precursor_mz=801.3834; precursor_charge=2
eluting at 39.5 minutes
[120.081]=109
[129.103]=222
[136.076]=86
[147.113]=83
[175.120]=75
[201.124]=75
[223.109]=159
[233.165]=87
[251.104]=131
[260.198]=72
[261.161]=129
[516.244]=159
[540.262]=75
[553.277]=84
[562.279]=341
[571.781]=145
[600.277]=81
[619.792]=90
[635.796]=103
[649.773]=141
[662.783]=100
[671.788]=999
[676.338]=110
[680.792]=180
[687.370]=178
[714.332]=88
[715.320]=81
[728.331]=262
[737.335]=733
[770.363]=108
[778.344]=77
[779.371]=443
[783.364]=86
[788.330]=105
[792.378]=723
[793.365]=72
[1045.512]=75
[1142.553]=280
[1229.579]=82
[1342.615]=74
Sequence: SYIDWIVPNTDLK with a calcium ion in place of two protons (+37.947 Da); the site is not settled
Posterior probability: 40%
Close rivals: something unlisted (confidence 60%)
Ions assigned: y1-18 129.103 | imm. Y 136.076 | y1 147.113 | a2 223.109 | b2 251.104 | y2 260.198 | y10^2 619.792 | y11^2 676.338 | y6 687.370 | precursor-18^2 792.378

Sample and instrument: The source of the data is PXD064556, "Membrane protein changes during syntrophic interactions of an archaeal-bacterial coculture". The study covers Nitratidesulfovibrio vulgaris str. Hildenborough and Methanococcus maripaludis S2. Conditions of this sample: material: whole cells; medium: CCMA medium, anaerobic, 37 °C; time: stationary phase. Digestion was done with trypsin. The measurements used Orbitrap Exploris 480 as the mass spectrometer and HCD for fragmentation.